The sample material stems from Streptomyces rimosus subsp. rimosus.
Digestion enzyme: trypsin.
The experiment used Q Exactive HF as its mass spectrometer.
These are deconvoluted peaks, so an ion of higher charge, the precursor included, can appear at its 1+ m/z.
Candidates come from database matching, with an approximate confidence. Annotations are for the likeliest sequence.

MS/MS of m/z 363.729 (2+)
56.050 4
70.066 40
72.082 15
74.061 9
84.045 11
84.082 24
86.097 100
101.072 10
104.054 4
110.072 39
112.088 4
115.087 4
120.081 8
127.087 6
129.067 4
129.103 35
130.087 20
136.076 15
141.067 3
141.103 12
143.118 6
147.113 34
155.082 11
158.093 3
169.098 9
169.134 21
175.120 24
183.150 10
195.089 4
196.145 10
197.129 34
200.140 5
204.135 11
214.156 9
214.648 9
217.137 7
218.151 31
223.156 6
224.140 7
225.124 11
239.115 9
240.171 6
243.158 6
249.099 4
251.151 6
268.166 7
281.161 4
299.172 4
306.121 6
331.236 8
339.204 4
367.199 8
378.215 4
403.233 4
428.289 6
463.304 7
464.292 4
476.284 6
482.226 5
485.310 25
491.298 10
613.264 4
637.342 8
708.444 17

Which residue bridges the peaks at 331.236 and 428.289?
The two peaks differ by 97.053; this matches proline (P), residue mass 97.053.

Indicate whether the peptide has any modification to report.
No modifications to list.

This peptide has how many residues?
Peptide length = 7 residues.

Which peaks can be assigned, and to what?
y1 +K 147.113
y2 +A 218.151
y3 +I 331.236
y4 +P 428.289
y4++ 214.648
y5 +G 485.310
y5++ 243.158
b3 +QLG 299.172
y1-H2O 129.103
y1-NH3 130.087
y2-H2O 200.140
b2-H2O 224.140
b2-NH3 225.124
b3-H2O 281.161
b4-H2O 378.215
b5-H2O 491.298
a1 101.072
a2 214.156
internal GP-CO 127.087
internal GP 155.082
internal LGP 268.166
internal GPIA 339.204
imm(P) 70.066
imm(Q-NH3) 84.045
imm(K-NH3) 84.082
imm(L/I) 86.097

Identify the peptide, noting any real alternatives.
QLGPIAK (0.99)

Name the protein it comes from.
Acetyl-coenzyme A synthetase (acsA2, A0ABY3Z215), residues 606 to 612.

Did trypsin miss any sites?
There are none.

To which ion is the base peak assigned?
It is imm(L/I) at m/z 86.097: the immonium ion of leucine or isoleucine.

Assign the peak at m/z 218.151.
m/z: 218.151 | Ion: y2 | Description: the last 2 residues (AK), charge 1+